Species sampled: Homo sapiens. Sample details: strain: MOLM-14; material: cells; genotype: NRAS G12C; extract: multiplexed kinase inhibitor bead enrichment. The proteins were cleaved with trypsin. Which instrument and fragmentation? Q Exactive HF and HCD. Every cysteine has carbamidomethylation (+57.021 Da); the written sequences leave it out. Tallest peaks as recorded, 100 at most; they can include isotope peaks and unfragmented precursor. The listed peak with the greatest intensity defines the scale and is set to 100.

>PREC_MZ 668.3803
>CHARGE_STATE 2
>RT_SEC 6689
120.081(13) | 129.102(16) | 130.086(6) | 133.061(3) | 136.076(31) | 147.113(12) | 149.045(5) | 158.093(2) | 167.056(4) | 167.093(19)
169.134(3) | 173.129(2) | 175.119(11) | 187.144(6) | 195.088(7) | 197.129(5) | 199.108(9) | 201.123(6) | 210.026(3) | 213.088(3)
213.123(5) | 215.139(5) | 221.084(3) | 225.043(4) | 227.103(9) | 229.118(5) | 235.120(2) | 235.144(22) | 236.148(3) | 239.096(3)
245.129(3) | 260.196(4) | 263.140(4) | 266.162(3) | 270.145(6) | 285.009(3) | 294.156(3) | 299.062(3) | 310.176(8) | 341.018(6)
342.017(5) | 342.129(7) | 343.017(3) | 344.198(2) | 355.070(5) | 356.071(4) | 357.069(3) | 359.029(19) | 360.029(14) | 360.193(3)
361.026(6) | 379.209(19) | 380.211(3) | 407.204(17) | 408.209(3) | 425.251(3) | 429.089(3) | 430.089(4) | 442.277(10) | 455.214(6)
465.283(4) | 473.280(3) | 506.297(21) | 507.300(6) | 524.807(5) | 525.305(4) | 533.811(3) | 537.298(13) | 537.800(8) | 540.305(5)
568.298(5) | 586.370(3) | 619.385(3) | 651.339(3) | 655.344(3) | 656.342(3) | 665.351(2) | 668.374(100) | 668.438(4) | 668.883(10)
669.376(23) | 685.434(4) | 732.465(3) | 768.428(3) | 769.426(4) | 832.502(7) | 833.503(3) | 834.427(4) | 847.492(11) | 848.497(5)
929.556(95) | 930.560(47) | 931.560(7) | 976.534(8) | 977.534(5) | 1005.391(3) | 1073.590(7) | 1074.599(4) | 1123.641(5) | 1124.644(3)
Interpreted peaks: imm F 120.081, y1-NH3 158.093, y1 175.119, b2 213.123, b3 270.145, internal VGH 294.156, internal PFV 344.198, a4 379.209, a4 isotope 380.211, b4 407.204, b4 isotope 408.209, y8++ 465.283, y4 473.280, y9++ 533.811, y5 586.370, y6 685.434, y7 832.502, y7 isotope 833.503, y8 929.556, y8 isotope 930.560, y8 2nd isotope 931.560, y10 1123.641, y10 isotope 1124.644
Peptide call: (ac)-AVGHPFVIQLGR
Est. probability: 0.85
Other possibilities: none of these (0.15)
Chemical formula: C62H98N18O15
Calculated mass: 1334.7459 Da
Precursor error: +0.1 ppm
Matched intensity: 31%
Bond coverage: 8 of 11
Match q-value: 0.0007
Organism: Homo sapiens
Observed mass: 1334.746 Da